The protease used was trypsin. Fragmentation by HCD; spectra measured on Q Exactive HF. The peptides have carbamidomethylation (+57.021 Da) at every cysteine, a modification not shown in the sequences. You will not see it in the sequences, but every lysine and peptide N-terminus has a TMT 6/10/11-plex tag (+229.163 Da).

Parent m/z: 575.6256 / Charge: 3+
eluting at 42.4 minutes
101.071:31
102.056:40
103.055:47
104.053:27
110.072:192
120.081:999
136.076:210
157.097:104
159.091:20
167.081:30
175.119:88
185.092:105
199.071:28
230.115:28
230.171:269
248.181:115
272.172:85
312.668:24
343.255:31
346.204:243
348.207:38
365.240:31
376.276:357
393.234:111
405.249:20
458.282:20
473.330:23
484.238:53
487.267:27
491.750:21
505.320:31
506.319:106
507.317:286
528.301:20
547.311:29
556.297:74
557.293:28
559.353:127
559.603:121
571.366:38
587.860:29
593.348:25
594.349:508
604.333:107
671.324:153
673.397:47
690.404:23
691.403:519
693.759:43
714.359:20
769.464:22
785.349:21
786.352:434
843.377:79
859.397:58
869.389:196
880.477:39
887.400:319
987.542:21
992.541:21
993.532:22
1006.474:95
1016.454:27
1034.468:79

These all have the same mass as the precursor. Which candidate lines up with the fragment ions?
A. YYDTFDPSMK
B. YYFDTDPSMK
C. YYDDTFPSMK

C, YYDDTFPSMK.

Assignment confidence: high, 99%
Peak annotations: y1 (376.28) | y2 (507.32) | y3 (594.35) | y4 (691.40) | y4++ (346.20) | b1 (393.23) | b2 (556.30) | b3 (671.32) | b4 (786.35) | b5 (887.40) | b6 (1034.47) | y4-H2O (673.40) | b5-H2O (869.39) | b6-H2O (1016.45) | a1 (365.24) | a2 (528.30) | a6 (1006.47) | internal PS-CO (157.10) | internal PS-H2O (167.08) | internal PS (185.09) | Imm-M (104.05) | Imm-F (120.08) | Imm-Y (136.08) | tag ion (230.17)